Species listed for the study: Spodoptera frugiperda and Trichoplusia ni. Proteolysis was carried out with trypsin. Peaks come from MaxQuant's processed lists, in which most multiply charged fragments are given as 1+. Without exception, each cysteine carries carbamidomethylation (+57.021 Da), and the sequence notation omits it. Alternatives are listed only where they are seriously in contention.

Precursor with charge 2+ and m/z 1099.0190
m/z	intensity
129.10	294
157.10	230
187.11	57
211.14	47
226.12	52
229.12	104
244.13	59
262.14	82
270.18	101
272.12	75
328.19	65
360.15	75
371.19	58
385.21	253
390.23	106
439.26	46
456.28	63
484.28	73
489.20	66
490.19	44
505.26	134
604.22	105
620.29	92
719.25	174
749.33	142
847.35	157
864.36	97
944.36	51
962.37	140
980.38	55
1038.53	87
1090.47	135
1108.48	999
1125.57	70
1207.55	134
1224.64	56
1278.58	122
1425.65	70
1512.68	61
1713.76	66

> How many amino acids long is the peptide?
Its length is 20 residues.

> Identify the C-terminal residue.
K, that is, lysine.

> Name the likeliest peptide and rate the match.
GVLDVSNSFAVPFDEDDKDK
Conf.: very strong

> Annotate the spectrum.
1108.48 y9
129.10 a2
385.21 b4
157.10 b2
719.25 PFDEDD internal
749.33 y6
1090.47 y9-H2O
1207.55 y10
505.26 y4
1278.58 y11
390.23 y3
604.22 PFDED internal
229.12 LD internal
270.18 b3
864.36 y7
620.29 y5
262.14 y2
360.15 PFD internal
484.28 b5
1425.65 y12
1713.76 y15
328.19 VLD internal
456.28 a5
1512.68 y13
244.13 y2-H2O
187.11 VS internal

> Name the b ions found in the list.
b2, b3, b4 and b5.

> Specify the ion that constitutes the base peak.
Peak at m/z 1108.48, assigned y9: the last 9 residues (PFDEDDKDK), charge 1+.